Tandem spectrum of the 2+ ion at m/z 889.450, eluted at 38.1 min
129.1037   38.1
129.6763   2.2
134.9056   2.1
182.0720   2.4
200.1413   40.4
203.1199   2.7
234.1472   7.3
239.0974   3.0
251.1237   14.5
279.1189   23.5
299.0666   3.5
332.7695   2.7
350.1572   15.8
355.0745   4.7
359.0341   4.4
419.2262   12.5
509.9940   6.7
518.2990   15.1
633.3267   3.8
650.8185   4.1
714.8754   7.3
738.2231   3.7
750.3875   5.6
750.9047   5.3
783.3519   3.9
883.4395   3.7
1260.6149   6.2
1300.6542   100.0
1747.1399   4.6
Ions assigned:
129.1037: y1-H2O
200.1413: int(AK)
234.1472: y2
251.1237: a2
279.1189: b2
350.1572: b3
419.2262: y4
518.2990: y5
633.3267: y6
714.8754: y13(2+)
750.3875: y14(2+)
1260.6149: b11
1300.6542: y12
Best hit: FMAKPAEEQLDVGQSK
Confidence: good
Alternative assignments: none close
Modified residues: none
Theoretical neutral mass: 1776.8716 Da
Explained intensity: 83%
Backbone bonds with an ion: 7 of 15
Neutral mass: 1776.885 Da
Order taken from the database: F1-M2, P5-L10, G13-Q14, S15-K16

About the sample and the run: Sample organism: Homo sapiens. Proteolysis was carried out with trypsin. Precursors were fragmented using HCD.